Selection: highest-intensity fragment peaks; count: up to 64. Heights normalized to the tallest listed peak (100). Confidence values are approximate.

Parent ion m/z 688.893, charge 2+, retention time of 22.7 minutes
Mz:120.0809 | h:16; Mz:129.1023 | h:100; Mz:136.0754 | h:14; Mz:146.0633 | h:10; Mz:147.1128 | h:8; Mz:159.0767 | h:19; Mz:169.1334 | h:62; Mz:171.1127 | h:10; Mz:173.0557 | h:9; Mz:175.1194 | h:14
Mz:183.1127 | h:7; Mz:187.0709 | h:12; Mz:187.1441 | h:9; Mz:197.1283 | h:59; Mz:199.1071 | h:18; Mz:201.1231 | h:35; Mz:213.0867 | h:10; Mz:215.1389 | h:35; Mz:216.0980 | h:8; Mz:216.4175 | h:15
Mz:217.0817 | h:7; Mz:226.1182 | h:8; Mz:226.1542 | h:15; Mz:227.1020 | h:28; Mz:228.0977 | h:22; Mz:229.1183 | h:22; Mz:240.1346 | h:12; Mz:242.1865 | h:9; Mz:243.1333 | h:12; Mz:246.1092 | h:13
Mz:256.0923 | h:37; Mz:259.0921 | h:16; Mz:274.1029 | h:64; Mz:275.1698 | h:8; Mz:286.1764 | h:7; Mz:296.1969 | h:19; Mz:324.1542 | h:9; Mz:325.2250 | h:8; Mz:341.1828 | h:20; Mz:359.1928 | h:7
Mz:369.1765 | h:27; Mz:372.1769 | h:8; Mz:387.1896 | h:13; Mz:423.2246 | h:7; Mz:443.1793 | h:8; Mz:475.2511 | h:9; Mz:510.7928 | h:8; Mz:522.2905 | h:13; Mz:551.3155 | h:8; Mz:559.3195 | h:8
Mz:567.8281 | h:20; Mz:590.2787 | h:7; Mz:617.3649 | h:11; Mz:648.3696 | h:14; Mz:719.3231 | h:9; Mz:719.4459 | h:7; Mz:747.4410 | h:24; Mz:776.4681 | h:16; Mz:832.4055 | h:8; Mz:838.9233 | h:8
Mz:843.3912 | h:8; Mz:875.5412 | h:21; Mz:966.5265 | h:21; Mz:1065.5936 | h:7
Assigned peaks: 173.0557 [b2], 197.1283 [y2-H2O], 215.1389 [y2], 246.1092 [a3], 256.0923 [b3-H2O], 274.1029 [b3], 296.1969 [y3-H2O], 324.1542 [internal-PEP], 359.1928 [a4], 369.1765 [b4-H2O], 387.1896 [b4], 423.2246 [internal-PEPV], 475.2511 [b9-NH3^2+], 522.2905 [y5-H2O], 648.3696 [internal-PKPEPV], 747.4410 [y7-H2O], 966.5265 [b9]
Suggested sequence: DGTIKPKPEPVVP - likely
Neutral mass: 1375.771 Da

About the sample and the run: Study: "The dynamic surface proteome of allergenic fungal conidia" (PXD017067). Conditions of this sample: organism: Alternaria alternata; material: resting conidia. Enzyme: trypsin. For these measurements the instrument was Q Exactive.